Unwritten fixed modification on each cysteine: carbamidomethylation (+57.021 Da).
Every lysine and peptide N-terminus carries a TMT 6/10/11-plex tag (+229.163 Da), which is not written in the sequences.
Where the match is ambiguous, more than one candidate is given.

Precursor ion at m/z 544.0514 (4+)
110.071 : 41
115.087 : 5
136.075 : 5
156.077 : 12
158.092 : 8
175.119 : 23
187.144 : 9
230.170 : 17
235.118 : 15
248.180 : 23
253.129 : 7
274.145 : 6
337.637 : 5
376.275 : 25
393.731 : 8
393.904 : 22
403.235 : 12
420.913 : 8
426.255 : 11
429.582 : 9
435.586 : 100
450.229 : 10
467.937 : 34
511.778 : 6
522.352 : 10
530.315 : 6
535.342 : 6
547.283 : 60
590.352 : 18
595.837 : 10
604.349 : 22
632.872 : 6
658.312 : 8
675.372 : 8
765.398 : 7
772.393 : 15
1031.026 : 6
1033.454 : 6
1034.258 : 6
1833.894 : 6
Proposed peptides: {"RPAPARPTMPPPQPSSTR": "90%"}
Calculated mass: 2172.1789 Da | Error: -1.1 ppm | Explained intensity: 53% | Source protein: SH3 domain-binding protein 1 (Sh3bp1, P55194) | Protein positions: 558-575 | Stretches of unproven order: R1-M9, P12-Q13, S15-T17
Annotation: y1-NH3 at 158.09; y1 at 175.12; whole tag at 230.17; y5++ at 274.15; b9+++ at 403.24; b10+++ at 435.59; y4 at 450.23; b11+++ at 467.94; b8-NH3++ at 530.32; y5 at 547.28; b9-NH3++ at 595.84; b9++ at 604.35; y6-NH3 at 658.31; y7 at 772.39

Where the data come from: Biological source: Mus musculus. Experimental condition: material: primary lung fibroblasts; tmt channels: control, hypoosmotic, hyperosmotic, low temperature, high temperature (duplicates) mixed in one run. The proteins underwent trypsin digestion. These are HCD spectra acquired on Q Exactive.